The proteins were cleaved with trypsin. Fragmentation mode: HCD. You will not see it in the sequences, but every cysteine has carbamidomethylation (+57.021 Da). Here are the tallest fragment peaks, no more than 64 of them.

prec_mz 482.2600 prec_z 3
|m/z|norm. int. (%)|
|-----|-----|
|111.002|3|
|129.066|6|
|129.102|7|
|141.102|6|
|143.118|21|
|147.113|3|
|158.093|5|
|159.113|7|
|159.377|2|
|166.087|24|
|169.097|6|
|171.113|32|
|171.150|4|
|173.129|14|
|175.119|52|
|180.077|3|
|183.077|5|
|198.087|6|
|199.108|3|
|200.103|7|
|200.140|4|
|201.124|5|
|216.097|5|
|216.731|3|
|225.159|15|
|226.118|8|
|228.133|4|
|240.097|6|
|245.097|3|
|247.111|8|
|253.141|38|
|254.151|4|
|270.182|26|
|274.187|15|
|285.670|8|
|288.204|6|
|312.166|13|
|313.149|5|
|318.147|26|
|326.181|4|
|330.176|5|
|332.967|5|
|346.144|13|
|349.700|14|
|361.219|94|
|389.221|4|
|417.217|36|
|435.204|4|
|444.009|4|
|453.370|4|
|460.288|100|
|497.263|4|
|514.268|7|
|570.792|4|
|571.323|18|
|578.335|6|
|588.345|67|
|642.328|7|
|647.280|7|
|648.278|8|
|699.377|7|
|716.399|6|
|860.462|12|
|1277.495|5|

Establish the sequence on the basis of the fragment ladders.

The neutral mass is 1443.758 Da for the 3+ precursor at m/z 482.2600.

y ions, from the C-terminus, starting at water plus a proton (19.018):
y1 175.119: +156.101 = R
y2 274.187: +99.068 = V
y3 361.219: +87.032 = S
y4 460.288: +99.069 = V
y5 588.345: +128.057 = Q
y6 716.399: +128.054 = Q
y8 860.462: +144.063 = maybe G + S; order not shown
Remainder from the last y ion to MH+: 584.30 = residues not identified by this step

Series: b; read from: N-terminus; start: a proton (1.007):
b2 171.113: +170.106 = maybe A + V, or G + L/I; order not shown
b3 270.182: +99.069 = V
b4 417.217: +147.035 = M(+15.99)
b5 514.268: +97.051 = P
b ion 642.328: +128.060 = maybe Q, or A + G; order not shown

From b 514.268, y 860.462 and the neutral mass: 71.04 = A
From b 642.328, y 860.462 and the neutral mass: 57.02 = G
From b 642.328, y 716.399 and the neutral mass: 87.05 = S

Sequence with mass gaps: (170.106 Da)VM[+15.9949]PAGSQQVSVR.

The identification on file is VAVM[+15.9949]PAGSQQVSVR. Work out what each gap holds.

VA weighs 170.106, for the gap of 170.106.
Calculated mass 1443.750 Da; observed 1443.758 Da.

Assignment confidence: highly likely
Peak annotations:
- 129.066: int AG
- 141.102: int PA-CO
- 143.118: a2
- 158.093: y1-NH3
- 169.097: int PA
- 171.113: b2
- 175.119: y1
- 198.087: int SQ-H2O
- 200.140: int QV-CO
- 216.097: int SQ
- 226.118: int PAG
- 228.133: int QV
- 245.097: int M[+15.9949]P
- 247.111: int VM[+15.9949]
- 270.182: b3
- 274.187: y2
- 285.670: y5-H2O++
- 313.149: int PAGS
- 318.147: int AVM[+15.9949]
- 349.700: y6-H2O++
- 361.219: y3
- 389.221: a4
- 417.217: b4
- 460.288: y4
- 514.268: b5
- 571.323: y5-NH3
- 588.345: y5
- 642.328: b7
- 699.377: y6-NH3
- 716.399: y6
- 860.462: y8